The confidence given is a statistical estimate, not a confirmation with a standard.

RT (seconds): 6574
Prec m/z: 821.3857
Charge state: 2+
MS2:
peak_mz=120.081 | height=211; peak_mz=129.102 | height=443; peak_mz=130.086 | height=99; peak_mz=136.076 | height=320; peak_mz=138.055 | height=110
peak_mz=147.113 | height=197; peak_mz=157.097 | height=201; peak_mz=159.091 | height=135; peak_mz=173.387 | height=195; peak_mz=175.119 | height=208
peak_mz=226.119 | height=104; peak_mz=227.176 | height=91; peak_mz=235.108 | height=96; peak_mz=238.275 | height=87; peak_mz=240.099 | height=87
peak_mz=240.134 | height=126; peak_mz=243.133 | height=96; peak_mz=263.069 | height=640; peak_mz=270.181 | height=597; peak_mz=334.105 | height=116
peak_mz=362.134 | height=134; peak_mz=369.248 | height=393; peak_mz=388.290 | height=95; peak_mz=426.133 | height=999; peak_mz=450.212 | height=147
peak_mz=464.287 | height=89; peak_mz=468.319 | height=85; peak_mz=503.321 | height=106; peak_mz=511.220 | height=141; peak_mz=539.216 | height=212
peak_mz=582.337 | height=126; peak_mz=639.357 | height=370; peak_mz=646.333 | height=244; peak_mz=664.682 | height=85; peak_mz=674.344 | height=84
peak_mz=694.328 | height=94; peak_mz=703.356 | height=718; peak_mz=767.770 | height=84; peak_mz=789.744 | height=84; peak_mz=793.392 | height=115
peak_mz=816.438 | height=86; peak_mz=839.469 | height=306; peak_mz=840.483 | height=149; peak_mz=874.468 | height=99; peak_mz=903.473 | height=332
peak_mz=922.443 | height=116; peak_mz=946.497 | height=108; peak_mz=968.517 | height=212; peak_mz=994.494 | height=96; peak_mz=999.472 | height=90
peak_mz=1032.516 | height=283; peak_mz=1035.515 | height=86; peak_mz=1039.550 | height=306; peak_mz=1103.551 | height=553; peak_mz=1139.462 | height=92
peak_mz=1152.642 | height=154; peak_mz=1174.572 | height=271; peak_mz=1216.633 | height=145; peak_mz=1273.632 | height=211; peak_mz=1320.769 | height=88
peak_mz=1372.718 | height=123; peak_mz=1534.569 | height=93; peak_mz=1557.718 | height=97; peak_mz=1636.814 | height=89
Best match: M[Oxidation]DYLAESLGPVQM[Oxidation]R (99%)
Chemical formula: C69H112N18O24S2; Monoisotopic mass: 1640.7538 Da; Backbone bonds with an ion: 10 of 13; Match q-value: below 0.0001; Measured neutral mass: 1640.757 Da; Residues whose order the peaks leave open: M1-D2, P10-V11, Q12-M13
Peak identities: {"175.119": "y1", "450.212": "y3", "646.333": "y5", "703.356": "y6", "816.438": "y7", "903.473": "y8", "1032.516": "y9", "1103.551": "y10", "1216.633": "y11", "263.069": "b2", "426.133": "b3", "539.216": "b4", "582.337": "y5-CH4SO", "639.357": "y6-CH4SO", "839.469": "y8-CH4SO", "968.517": "y9-CH4SO", "1039.550": "y10-CH4SO", "1152.642": "y11-CH4SO", "362.134": "b3-CH4SO", "511.220": "a4", "136.076": "Imm-Y"}

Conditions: The proteins were cleaved with trypsin. Setup: Orbitrap Fusion, HCD.